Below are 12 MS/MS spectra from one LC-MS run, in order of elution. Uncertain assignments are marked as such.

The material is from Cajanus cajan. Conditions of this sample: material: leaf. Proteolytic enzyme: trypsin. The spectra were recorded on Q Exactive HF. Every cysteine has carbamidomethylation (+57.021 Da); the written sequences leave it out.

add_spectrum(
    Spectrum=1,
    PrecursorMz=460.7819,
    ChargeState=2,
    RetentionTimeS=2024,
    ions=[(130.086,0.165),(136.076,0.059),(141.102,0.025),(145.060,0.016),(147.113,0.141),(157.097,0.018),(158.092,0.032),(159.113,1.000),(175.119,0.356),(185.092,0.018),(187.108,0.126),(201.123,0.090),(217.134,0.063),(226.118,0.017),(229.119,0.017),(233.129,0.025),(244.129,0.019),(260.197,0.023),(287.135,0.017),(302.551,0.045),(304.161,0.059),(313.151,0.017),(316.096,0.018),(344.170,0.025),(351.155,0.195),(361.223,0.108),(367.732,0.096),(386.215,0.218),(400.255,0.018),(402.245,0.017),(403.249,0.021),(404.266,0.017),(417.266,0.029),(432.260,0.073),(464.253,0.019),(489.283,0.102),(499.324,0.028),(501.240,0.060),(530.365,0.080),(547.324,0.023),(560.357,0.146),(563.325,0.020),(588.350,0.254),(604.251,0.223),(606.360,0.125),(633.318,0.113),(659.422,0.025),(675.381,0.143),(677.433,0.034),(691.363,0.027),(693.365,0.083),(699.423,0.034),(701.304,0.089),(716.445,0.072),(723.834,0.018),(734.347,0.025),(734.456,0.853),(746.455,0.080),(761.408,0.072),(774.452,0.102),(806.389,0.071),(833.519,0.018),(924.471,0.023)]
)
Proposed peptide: SVGFKVGVK (prob. 99%)
Calculated mass: 919.5491 Da
Intensity explained: 49%
Bonds covered: 6 of 8
Protein's organism: Cajanus cajan
Labelled peaks: y1-NH3 (130.086); y1 (147.113); internal VG (157.097); a2 (159.113); b2 (187.108); b3-H2O (226.118); b3 (244.129); y7++ (367.732); y8++ (417.266); internal VGFK (432.260); y5 (530.365); b7 (675.381); y6 (677.433); y7 (734.456); a8 (746.455); b8 (774.452); y8 (833.519)

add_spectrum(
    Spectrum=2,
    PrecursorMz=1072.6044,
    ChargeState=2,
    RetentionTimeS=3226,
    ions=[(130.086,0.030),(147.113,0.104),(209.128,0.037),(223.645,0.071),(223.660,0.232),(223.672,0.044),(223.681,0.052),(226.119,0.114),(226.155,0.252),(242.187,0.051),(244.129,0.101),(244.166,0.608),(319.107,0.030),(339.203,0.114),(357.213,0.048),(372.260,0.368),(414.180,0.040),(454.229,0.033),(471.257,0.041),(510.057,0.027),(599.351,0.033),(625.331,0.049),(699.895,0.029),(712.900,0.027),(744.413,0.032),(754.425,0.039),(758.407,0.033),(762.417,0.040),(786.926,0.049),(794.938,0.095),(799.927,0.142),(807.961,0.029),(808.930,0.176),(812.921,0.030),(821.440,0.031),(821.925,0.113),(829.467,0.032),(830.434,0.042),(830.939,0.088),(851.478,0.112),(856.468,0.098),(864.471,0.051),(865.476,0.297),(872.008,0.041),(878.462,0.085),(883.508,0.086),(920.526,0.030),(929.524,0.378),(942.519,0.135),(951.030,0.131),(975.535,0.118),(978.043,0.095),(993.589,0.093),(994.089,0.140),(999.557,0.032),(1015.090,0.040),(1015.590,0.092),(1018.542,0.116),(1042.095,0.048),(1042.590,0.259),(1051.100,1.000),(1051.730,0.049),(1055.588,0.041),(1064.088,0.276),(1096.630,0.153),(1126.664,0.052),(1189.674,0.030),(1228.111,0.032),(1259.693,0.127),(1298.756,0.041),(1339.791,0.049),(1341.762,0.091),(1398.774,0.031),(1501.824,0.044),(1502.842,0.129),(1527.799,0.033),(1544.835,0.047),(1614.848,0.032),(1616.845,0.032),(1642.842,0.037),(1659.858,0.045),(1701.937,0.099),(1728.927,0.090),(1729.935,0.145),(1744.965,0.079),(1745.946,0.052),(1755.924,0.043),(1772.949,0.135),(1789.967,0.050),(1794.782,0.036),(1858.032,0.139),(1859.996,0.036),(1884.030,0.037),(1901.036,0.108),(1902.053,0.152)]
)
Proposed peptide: DKLNK[Carbamyl]YGRPLLGCTIKPK (prob. 90%)
Calculated mass: 2143.1936 Da
Intensity explained: 41%
Bonds covered: 13 of 17
Labelled peaks: y1-NH3 (130.086); y1 (147.113); b2-H2O (226.119); y2-H2O (226.155); b2 (244.129); y2 (244.166); internal GCT (319.107); b3-H2O (339.203); b3 (357.213); y3 (372.260); b4-NH3 (454.229); b4 (471.257); b5-NH3 (625.331); b12++ (699.895); b14-NH3++ (821.925); b14++ (830.434); b15-NH3++ (878.462); b16-NH3++ (942.519); b16++ (951.030); b17++ (999.557); y17++ (1015.090); y17++ 13C (1015.590); b8 (1018.542); prec-NH3++ (1064.088); y10 (1126.664); y12 (1339.791); b11 (1341.762); b12 (1398.774); y13 (1502.842); b14-NH3 (1642.842); b14 (1659.858); b15-NH3 (1755.924); b15 (1772.949); b16-NH3 (1884.030); b16 (1901.036); b16 13C (1902.053)

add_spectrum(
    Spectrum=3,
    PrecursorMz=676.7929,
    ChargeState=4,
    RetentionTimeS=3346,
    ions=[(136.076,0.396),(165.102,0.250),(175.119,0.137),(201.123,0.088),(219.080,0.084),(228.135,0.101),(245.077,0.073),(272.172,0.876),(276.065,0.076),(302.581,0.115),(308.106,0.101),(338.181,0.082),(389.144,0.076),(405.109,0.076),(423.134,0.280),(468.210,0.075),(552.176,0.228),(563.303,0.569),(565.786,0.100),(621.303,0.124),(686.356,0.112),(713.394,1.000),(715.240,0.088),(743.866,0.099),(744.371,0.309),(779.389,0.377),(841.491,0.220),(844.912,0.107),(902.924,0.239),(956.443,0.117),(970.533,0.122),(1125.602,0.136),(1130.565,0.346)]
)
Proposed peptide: FCDEYNADMADLQCEKPSKEPR as its M+1 isotope (prob. 99%)
Calculated mass: 2702.1411 Da
Intensity explained: 73%
Bonds covered: 14 of 21
Protein's organism: Cajanus cajan
Labelled peaks: Imm-Y (136.076); y1 (175.119); internal DE (245.077); y2 (272.172); internal CD (276.065); b2 (308.106); internal CDE (405.109); b3 (423.134); b4 (552.176); y9++ (565.786); y10-NH3++ (621.303); y11++ (686.356); y6 (713.394); b5 (715.240); y12++ (743.866); y12++ 13C (744.371); y13++ (779.389); y7 (841.491); y14++ (844.912); y8 (970.533); y9 (1130.565)

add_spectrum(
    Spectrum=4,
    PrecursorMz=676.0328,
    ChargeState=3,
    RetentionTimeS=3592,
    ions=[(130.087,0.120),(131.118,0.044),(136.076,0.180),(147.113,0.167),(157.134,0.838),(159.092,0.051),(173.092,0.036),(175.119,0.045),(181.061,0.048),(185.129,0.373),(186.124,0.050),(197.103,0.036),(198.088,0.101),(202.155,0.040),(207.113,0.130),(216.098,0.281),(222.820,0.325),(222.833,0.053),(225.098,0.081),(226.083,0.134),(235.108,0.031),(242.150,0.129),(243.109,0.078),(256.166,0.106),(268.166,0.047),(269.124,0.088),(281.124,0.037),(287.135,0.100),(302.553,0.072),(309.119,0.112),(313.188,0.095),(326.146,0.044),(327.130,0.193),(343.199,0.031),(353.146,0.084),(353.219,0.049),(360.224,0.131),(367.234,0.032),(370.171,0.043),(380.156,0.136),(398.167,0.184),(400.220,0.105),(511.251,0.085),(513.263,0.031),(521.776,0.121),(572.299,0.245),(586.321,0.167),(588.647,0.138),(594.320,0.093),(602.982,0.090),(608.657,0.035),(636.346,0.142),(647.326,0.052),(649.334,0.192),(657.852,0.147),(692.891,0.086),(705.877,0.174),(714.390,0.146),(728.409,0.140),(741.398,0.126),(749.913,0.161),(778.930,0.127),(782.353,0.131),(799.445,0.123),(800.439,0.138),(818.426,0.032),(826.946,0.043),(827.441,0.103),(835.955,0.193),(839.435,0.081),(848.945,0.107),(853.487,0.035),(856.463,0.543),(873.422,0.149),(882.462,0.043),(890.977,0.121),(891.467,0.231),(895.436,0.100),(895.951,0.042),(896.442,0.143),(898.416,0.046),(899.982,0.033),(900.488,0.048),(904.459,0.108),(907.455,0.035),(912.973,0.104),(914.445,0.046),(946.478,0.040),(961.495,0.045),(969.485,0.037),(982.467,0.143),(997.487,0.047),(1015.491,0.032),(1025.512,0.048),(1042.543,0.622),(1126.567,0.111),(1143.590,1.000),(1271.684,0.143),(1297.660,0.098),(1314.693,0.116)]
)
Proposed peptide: ALQNTALK[Carbamyl]TWGGRPENVK (prob. 90%)
Calculated mass: 2025.0756 Da
Intensity explained: 58%
Bonds covered: 13 of 17
Protein's organism: Cajanus cajan
Labelled peaks: y1-NH3 (130.087); y1 (147.113); a2 (157.134); Imm-W (159.092); internal TA (173.092); b2 (185.129); internal NT-H2O (198.088); internal NT (216.098); internal LQ (242.150); internal QN (243.109); internal NTA-H2O (269.124); internal NTA (287.135); b3 (313.188); y3-NH3 (343.199); y3 (360.224); y7++ (400.220); b5-NH3 (511.251); y9-NH3++ (513.263); y9++ (521.776); y10++ (572.299); y5 (586.321); y11-NH3++ (649.334); y11++ (657.852); y12-NH3++ (705.877); y12++ (714.390); y13-NH3++ (741.398); y13++ (749.913); y7 (799.445); y14++ (800.439); y8-NH3 (839.435); y15-NH3++ (848.945); y8 (856.463); y16-NH3++ (912.973); y9-NH3 (1025.512); y9 (1042.543); y10-NH3 (1126.567); y10 (1143.590); y11-NH3 (1297.660); y11 (1314.693)

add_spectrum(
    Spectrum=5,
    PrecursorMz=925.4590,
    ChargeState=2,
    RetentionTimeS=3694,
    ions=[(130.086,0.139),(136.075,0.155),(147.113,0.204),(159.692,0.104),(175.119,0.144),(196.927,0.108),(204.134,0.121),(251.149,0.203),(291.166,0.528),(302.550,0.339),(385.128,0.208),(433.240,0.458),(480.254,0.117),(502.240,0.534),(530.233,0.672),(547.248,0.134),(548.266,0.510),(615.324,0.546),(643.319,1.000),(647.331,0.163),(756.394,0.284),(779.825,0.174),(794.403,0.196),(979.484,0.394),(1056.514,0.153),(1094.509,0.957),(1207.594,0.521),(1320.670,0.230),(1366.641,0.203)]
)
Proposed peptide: YTQHLIN[Deamidated]GQFVDAASGK (prob. 99%)
Calculated mass: 1848.9006 Da
Intensity explained: 82%
Bonds covered: 11 of 16
Protein's organism: Cajanus cajan
Labelled peaks: y1-NH3 (130.086); Imm-Y (136.075); y1 (147.113); y2 (204.134); internal HL (251.149); y3 (291.166); y5 (433.240); internal TQHL (480.254); a4 (502.240); b4 (530.233); y6 (548.266); a5 (615.324); b5 (643.319); y7 (647.331); y8 (794.403); y10 (979.484); b9 (1056.514); y11 (1094.509); y12 (1207.594); y13 (1320.670)

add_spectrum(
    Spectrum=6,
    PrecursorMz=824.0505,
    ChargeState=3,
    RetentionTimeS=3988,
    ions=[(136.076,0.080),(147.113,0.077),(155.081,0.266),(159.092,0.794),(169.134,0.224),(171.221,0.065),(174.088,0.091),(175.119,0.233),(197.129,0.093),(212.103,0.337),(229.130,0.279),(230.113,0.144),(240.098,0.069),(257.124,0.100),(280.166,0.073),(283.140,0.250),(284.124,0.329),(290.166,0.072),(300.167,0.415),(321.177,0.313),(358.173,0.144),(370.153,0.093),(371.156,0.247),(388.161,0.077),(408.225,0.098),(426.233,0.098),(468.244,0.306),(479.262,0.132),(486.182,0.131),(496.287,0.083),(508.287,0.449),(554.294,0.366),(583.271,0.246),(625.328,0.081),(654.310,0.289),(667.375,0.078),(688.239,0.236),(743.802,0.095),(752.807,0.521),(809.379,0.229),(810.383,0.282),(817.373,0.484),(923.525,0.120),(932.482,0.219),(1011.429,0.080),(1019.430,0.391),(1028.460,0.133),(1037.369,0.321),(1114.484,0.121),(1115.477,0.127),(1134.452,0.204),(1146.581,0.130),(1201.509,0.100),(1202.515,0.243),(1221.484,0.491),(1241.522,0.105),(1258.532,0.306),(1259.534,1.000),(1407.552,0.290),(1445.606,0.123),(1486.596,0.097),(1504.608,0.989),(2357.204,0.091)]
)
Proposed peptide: GK[Carbamyl]APVTQQLPGESDSDYADFSSK (prob. 85%); alternatively none of these (prob. 15%)
Calculated mass: 2469.1296 Da
Intensity explained: 60%
Bonds covered: 14 of 22
Protein's organism: Cajanus cajan
Labelled peaks: Imm-Y (136.076); y1 (147.113); internal PG (155.081); internal PV-CO (169.134); internal PV (197.129); b2-NH3 (212.103); b2 (229.130); internal TQ (230.113); internal QQ (257.124); b3-NH3 (283.140); internal PGE (284.124); b6-H2O++ (290.166); b3 (300.167); y3 (321.177); internal TQQ (358.173); internal PGES (371.156); internal PVTQ (426.233); y4 (468.244); b5-NH3 (479.262); internal PGESD (486.182); b5 (496.287); internal PVTQQ (554.294); y5 (583.271); b12++ (625.328); y6 (654.310); internal PVTQQL (667.375); y14-H2O++ (743.802); y14++ (752.807); y7 (817.373); y9 (1019.430); y19-H2O++ (1028.460); y10 (1134.452); y11 (1221.484); y13 (1407.552); y14-H2O (1486.596); y14 (1504.608)

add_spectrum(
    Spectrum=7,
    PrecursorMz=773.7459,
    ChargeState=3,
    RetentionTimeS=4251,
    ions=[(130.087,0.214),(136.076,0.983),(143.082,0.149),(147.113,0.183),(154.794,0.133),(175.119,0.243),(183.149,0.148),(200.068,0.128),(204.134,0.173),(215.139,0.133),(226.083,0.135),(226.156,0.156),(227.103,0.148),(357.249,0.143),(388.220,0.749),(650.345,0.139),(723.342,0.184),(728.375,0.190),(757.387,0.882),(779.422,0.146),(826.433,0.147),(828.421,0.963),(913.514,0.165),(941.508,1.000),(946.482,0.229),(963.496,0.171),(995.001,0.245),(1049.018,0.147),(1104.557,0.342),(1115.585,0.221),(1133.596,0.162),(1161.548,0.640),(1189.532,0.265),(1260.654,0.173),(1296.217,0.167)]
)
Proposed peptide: RISTPSDAIYVGLGTHYVPSGK as its M+1 isotope (prob. 90%)
Calculated mass: 2317.2066 Da
Intensity explained: 61%
Bonds covered: 10 of 21
Protein's organism: Cajanus cajan
Labelled peaks: y1-NH3 (130.087); Imm-Y (136.076); y1 (147.113); y2 (204.134); y4 (388.220); y6 (650.345); b7 (757.387); b16-NH3++ (826.433); b8 (828.421); a9 (913.514); b9 (941.508); b10 (1104.557); y11 (1115.585); b12 (1260.654)

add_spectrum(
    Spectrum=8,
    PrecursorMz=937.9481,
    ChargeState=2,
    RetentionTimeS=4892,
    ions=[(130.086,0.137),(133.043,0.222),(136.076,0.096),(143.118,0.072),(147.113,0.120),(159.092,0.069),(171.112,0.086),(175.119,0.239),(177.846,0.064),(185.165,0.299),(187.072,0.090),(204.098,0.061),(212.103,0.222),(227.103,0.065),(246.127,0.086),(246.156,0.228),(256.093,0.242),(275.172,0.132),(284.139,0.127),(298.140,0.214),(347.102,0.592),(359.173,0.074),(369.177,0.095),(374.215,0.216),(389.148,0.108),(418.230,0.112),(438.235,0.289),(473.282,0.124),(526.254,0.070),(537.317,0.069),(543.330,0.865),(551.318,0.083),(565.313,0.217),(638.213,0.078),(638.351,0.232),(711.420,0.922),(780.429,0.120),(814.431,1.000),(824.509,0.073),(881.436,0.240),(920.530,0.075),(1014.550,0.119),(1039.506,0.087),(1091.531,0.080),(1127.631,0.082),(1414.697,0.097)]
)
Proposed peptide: DACIDGDLSIPEAVEAAK as its M+1 isotope (prob. 90%)
Calculated mass: 1872.8775 Da
Intensity explained: 33%
Bonds covered: 8 of 17
Labelled peaks: y1-NH3 (130.086); Imm-C(cam) (133.043); y1 (147.113); b2 (187.072); internal PEA (298.140); b3 (347.102); internal CID (389.148); y4 (418.230); internal PEAVE (526.254); y8 (814.431); y10 (1014.550); y11 (1127.631); y14 (1414.697)

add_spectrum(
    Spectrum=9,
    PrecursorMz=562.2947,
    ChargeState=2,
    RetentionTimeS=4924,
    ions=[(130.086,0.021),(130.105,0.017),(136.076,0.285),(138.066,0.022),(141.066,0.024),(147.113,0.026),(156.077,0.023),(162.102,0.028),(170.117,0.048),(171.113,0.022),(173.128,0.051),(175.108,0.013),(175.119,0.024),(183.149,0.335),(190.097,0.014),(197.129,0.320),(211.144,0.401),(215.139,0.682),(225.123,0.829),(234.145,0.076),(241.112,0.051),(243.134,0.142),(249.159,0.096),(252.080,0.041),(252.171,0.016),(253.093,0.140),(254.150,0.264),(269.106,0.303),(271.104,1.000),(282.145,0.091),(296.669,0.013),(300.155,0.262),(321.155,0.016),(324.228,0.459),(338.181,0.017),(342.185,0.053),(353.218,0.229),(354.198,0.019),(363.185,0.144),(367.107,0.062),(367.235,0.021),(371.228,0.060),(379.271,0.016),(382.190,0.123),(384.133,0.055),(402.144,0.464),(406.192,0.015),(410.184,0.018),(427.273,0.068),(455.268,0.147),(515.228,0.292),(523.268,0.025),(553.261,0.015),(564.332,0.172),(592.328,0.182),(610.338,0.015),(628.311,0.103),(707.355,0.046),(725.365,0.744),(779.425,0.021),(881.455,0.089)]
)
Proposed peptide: ELGVPIIMHD (prob. 99%)
Calculated mass: 1122.5743 Da
Intensity explained: 82%
Bonds covered: 7 of 9
Protein's organism: Cajanus cajan
Labelled peaks: internal LG (171.113); internal PI-CO (183.149); internal VP (197.129); internal PI (211.144); a2 (215.139); b2-H2O (225.123); internal MH-CO (241.112); b2 (243.134); y2-H2O (253.093); internal GVP (254.150); internal MH (269.106); y2 (271.104); b3-H2O (282.145); b3 (300.155); internal PII (324.228); y6++ (363.185); internal LGVP (367.235); internal IMH (382.190); y3-H2O (384.133); y3 (402.144); internal PIIM (455.268); y4 (515.228); internal PIIMH (592.328); y5 (628.311); y6-H2O (707.355); y6 (725.365); y8 (881.455)

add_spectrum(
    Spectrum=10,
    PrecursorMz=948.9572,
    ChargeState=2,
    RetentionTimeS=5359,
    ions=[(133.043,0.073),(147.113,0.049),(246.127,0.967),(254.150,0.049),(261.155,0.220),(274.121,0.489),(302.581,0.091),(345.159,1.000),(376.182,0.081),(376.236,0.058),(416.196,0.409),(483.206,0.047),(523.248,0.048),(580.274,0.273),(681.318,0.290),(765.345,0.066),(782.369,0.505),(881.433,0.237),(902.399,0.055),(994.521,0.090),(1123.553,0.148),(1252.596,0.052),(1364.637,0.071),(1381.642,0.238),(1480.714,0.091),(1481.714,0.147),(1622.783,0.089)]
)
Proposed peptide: CLAAVEEEIVTTGFDNK as its M+1 isotope (prob. 99%)
Calculated mass: 1894.8982 Da
Intensity explained: 96%
Bonds covered: 15 of 16
Protein's organism: Cajanus cajan
Labelled peaks: a1 (133.043); y1 (147.113); a2 (246.127); y2 (261.155); b2 (274.121); b3 (345.159); y3 (376.182); b4 (416.196); y4 (523.248); y5 (580.274); y6 (681.318); y7-NH3 (765.345); y7 (782.369); y8 (881.433); b8 (902.399); y9 (994.521); y10 (1123.553); y11 (1252.596); y12-NH3 (1364.637); y12 (1381.642); y13 (1480.714); y13 13C (1481.714); y15 (1622.783)

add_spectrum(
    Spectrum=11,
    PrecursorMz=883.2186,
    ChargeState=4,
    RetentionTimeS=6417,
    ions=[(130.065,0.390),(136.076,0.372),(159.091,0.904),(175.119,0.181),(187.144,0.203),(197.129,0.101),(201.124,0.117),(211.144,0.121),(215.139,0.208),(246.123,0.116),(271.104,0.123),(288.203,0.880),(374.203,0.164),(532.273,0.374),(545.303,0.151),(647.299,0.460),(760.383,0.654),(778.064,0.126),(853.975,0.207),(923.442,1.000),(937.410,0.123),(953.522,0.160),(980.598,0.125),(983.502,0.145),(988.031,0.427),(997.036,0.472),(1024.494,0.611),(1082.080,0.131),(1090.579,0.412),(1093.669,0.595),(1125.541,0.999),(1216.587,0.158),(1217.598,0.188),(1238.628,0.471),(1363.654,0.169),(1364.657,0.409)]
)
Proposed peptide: TISSRPPLKIPISN[Deamidated]SNAQSWLLTTYLDEDLR (prob. 45%); alternatively TISSRPPLKIPISNSN[Deamidated]AQSWLLTTYLDEDLR (prob. 45%)
Positional isomers that this scan does not fully resolve.
Protein's organism: Cajanus cajan
Labelled peaks for the leading candidate: Imm-Y (136.076); Imm-W (159.091); y1 (175.119); a2 (187.144); b2-H2O (197.129); internal IS (201.124); internal PL (211.144); b2 (215.139); y2 (288.203); y4 (532.273); b5 (545.303); y5 (647.299); y6 (760.383); b16++ (853.975); y7 (923.442); b18++ (953.522); b19-H2O++ (988.031); b19++ (997.036); y8 (1024.494); b10 (1093.669); y9 (1125.541); y10 (1238.628)

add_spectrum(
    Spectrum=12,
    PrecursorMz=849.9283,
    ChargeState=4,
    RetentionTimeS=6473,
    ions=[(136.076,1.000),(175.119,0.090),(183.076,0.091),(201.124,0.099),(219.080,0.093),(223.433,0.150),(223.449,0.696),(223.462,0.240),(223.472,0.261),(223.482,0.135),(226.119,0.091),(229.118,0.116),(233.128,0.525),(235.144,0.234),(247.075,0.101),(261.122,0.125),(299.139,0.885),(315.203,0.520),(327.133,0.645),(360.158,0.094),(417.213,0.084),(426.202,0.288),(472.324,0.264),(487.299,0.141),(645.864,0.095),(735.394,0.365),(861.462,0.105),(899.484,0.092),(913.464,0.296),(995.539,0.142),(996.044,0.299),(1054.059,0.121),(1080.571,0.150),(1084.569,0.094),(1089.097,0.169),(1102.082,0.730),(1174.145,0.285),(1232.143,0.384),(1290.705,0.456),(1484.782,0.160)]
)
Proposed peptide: YYVLDMFPYPSGAGLHVGHPLGYTATDILAR as its M+2 isotope (prob. 90%)
Calculated mass: 3393.6856 Da
Intensity explained: 57%
Bonds covered: 9 of 30
Protein's organism: Cajanus cajan
Labelled peaks: Imm-Y (136.076); y1 (175.119); internal LD-CO (201.124); internal DM-CO (219.080); internal LD (229.118); internal PY-CO (233.128); internal DM (247.075); internal PY (261.122); a2 (299.139); b2 (327.133); internal LDM (360.158); b3 (426.202); y4 (472.324); y10 (1080.571); y22++ (1102.082); y24++ (1232.143); y12 (1290.705); y14 (1484.782)